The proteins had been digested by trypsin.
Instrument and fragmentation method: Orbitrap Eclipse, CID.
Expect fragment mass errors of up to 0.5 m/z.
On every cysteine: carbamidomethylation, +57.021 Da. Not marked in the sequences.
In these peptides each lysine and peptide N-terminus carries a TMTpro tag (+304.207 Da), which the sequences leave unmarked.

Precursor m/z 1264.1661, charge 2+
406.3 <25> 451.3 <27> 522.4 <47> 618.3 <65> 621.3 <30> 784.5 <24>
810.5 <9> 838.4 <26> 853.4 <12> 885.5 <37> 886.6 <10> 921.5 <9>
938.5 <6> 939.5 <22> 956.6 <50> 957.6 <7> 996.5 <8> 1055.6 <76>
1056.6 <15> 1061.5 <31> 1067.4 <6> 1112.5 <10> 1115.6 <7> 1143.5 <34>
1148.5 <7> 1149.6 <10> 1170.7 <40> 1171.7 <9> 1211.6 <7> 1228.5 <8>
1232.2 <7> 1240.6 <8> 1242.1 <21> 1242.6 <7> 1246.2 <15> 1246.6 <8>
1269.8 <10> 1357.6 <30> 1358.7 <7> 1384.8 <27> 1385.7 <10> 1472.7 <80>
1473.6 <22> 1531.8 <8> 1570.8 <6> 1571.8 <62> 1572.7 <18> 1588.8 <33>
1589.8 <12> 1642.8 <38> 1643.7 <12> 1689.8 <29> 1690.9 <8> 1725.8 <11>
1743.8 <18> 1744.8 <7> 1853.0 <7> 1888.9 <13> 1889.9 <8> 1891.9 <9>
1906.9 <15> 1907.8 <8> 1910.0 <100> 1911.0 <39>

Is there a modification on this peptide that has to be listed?
No modifications to list.

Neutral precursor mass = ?
2526.318 Da, found by subtracting 1.00728 from the m/z and multiplying the difference by 2.

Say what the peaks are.
mz,ion
451.3,y1
522.4,y2
621.3,y3
784.5,y4
885.5,y5
956.6,y6
1055.6,y7
1170.7,y8
1269.8,y9
1384.8,y10
1531.8,y11
1588.8,y12
1689.8,y13
1853.0,y14
1910.0,y15
1061.5,y17^2
406.3,b1
618.3,b3
838.4,b5
939.5,b6
996.5,b7
1143.5,b8
1357.6,b10
1472.7,b11
1571.8,b12
1642.8,b13
1743.8,b14
1906.9,b15
938.5,y6-H2O
1570.8,y12-H2O
1891.9,y15-H2O
921.5,b6-H2O
1240.6,b9-H2O
1725.8,b14-H2O
1888.9,b15-H2O
810.5,a5
1115.6,a8
886.6,y5 M+1
957.6,y6 M+1
1056.6,y7 M+1
1171.7,y8 M+1
1358.7,b10 M+1
1385.7,y10 M+1
1473.6,b11 M+1
1572.7,b12 M+1
1589.8,y12 M+1
1643.7,b13 M+1
1690.9,y13 M+1
1744.8,b14 M+1
1889.9,b15-H2O M+1
1907.8,b15 M+1
1911.0,y15 M+1

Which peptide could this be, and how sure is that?
#1 TPDGYTGFDVDVATYVAK, very high, 99%

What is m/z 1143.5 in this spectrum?
The peak at m/z 1143.5 is the ion b8, which here means the first 8 residues (TPDGYTGF), charge 1+.

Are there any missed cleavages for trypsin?
The peptide contains none.